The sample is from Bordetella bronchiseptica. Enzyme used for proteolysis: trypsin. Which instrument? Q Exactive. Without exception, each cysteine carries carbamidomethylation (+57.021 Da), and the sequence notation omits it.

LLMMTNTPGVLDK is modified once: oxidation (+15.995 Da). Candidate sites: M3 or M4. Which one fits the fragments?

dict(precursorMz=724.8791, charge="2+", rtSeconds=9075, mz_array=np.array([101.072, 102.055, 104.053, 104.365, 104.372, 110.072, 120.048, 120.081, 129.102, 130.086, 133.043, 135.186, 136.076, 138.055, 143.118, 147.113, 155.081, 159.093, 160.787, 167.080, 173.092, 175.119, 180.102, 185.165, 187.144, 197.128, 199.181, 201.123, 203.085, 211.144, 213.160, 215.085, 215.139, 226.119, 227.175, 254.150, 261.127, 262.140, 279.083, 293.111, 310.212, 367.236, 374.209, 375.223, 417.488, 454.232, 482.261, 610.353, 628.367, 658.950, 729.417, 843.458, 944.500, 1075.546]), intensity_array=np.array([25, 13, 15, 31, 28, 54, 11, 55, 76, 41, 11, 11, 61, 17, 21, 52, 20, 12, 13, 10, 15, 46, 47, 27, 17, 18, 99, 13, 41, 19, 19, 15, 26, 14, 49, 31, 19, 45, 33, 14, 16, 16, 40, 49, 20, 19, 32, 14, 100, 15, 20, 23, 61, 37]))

Evidence: b(3) at 374.209 and y(10) at 1075.546. Fits M3. Does not fit M4. LLM[Oxidation]MTNTPGVLDK, with M3 as the site.

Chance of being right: 99%
Peak identities: 147.113 y(1) | 262.140 y(2) | 375.223 y(3) | 628.367 y(6) | 729.417 y(7) | 843.458 y(8) | 944.500 y(9) | 1075.546 y(10) | 227.175 b(2) | 374.209 b(3) | 129.102 y(1)-18 | 130.086 y(1)-17 | 610.353 y(6)-18 | 310.212 b(3)-64 | 199.181 a(2) | 254.150 int PGV | 367.236 int PGVL | 482.261 int PGVLD | 104.053 imm(M)